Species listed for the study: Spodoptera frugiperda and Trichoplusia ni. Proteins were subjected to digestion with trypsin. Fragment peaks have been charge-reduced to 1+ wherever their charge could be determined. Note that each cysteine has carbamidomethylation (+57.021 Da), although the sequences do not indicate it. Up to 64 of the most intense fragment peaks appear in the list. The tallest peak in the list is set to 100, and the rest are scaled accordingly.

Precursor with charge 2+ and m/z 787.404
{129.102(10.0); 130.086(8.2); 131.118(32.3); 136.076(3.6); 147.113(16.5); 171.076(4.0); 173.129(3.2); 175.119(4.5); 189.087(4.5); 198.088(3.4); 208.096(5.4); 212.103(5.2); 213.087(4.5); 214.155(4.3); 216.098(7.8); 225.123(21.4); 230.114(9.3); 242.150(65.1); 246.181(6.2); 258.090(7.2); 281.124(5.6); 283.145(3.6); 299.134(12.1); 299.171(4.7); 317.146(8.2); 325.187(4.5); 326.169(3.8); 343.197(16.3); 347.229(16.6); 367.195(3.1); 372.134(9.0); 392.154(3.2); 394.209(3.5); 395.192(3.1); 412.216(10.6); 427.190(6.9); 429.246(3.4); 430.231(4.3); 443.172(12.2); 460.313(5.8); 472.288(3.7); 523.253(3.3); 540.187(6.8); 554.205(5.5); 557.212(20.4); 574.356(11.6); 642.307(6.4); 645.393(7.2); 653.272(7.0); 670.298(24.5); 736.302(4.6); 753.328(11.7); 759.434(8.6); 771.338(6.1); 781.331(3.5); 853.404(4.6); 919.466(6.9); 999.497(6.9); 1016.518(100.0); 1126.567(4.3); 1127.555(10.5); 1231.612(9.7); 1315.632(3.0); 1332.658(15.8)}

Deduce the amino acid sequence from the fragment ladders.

Precursor m/z 787.404, charge 2+, neutral mass 1572.793 Da.

y ladder from the C-terminus, baseline water + proton = 19.018:
y1 147.113: +128.095 = K
y2 246.181: +99.068 = V
y3 347.229: +101.048 = T
y4 460.313: +113.084 = L/I
y5 574.356: +114.043 = N
y6 645.393: +71.037 = A
y7 759.434: +114.041 = N
y8 919.466: +160.032 = C(+57.02)
y9 1016.518: +97.052 = P
y11 1231.612: +215.094 = a gap that fits N + T, or Q + S (order open)
y12 1332.658: +101.046 = T
From the end of the y ladder to the whole peptide (MH+): 241.14 = a gap that fits L/I + Q (order open)

b ladder, read from the N-terminal end, beginning with a proton (1.007):
b2 242.150: +241.143 = a gap that fits L/I + Q (order open)
b3 343.197: +101.047 = T
b4 430.231: +87.034 = S

Joining the ladders at b 430.231 and y 1016.518: 128.06 = Q

Together the steps give {241.143}TSQPCNANLTVK, with each open stretch written as its mass. L stands for leucine or isoleucine, which have the same mass.

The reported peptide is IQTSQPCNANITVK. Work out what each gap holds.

The gap of 241.143 is IQ, calculated 241.143.
The whole peptide comes to 1572.793 Da, against 1572.793 measured.

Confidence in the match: near certain, 99%
Fragment matches: y1-H2O (129.102), y1-NH3 (130.086), y1 (147.113), internal-TS-H2O (171.076), internal-TS (189.087), internal-SQ-H2O (198.088), internal-QT-H2O (212.103), a2 (214.155), internal-SQ (216.098), b2-NH3 (225.123), internal-QT (230.114), b2 (242.150), y2 (246.181), internal-PC (258.090), internal-QTS-H2O (299.134), internal-ANI (299.171), internal-QTS (317.146), b3-H2O (325.187), b3-NH3 (326.169), b3 (343.197), y3 (347.229), internal-PCN (372.134), b4-H2O (412.216), b4 (430.231), internal-PCNA (443.172), y4 (460.313), internal-PCNAN (557.212), y5 (574.356), y6 (645.393), internal-PCNANI (670.298), y7 (759.434), y8 (919.466), y9-NH3 (999.497), y9 (1016.518), y10-H2O (1126.567), y10-NH3 (1127.555), y11 (1231.612), y12-NH3 (1315.632), y12 (1332.658)